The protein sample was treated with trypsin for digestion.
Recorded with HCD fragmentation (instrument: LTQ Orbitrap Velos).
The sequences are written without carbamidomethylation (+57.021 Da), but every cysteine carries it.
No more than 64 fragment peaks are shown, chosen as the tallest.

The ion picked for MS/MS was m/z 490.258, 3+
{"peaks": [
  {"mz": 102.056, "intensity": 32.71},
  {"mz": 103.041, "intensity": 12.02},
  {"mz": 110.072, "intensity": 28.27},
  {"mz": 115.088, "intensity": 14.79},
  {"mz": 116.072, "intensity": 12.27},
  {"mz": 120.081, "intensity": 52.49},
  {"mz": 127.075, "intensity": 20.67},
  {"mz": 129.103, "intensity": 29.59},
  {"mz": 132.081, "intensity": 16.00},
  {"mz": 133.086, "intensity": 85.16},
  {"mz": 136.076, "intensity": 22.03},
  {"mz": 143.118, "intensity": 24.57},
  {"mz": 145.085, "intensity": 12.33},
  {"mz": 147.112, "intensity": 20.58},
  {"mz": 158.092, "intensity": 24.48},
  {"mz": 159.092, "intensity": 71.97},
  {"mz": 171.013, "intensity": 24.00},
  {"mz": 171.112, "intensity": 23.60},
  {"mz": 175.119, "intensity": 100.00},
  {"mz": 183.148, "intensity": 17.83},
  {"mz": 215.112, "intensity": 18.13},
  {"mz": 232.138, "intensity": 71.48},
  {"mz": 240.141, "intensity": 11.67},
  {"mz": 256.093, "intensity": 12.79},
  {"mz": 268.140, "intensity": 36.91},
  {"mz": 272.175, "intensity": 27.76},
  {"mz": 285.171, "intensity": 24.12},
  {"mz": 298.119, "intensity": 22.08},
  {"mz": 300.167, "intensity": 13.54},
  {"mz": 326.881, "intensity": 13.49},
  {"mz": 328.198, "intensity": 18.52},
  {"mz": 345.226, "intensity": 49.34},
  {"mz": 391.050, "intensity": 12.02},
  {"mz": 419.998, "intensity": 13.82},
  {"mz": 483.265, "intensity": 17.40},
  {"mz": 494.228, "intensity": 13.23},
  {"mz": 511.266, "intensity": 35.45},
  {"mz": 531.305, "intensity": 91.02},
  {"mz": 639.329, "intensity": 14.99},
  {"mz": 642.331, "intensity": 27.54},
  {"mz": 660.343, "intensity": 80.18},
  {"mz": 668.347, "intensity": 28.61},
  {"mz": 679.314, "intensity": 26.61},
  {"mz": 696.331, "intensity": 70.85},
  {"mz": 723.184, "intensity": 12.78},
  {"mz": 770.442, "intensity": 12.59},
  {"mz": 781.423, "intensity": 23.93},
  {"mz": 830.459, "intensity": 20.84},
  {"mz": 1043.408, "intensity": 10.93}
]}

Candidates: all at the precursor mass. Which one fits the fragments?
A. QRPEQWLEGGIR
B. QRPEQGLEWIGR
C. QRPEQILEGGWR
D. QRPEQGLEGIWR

It is B, QRPEQGLEWIGR. The b and y ions that match come to 6 for A, 10 for B, 5 for C and 8 for D.

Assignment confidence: near certain
Assignments: 175.12 is y1 | 232.14 is y2 | 345.23 is y3 | 531.31 is y4 | 660.34 is y5 | 830.46 is y7 | 285.17 is b2 | 511.27 is b4 | 639.33 is b5 | 696.33 is b6 | 158.09 is y1-NH3 | 215.11 is y2-NH3 | 328.20 is y3-NH3 | 642.33 is y5-H2O | 268.14 is b2-NH3 | 494.23 is b4-NH3 | 679.31 is b6-NH3 | 483.27 is a4 | 668.35 is a6 | 143.12 is int(GL-CO) | 171.11 is int(GL) | 102.06 is immonium E | 159.09 is immonium W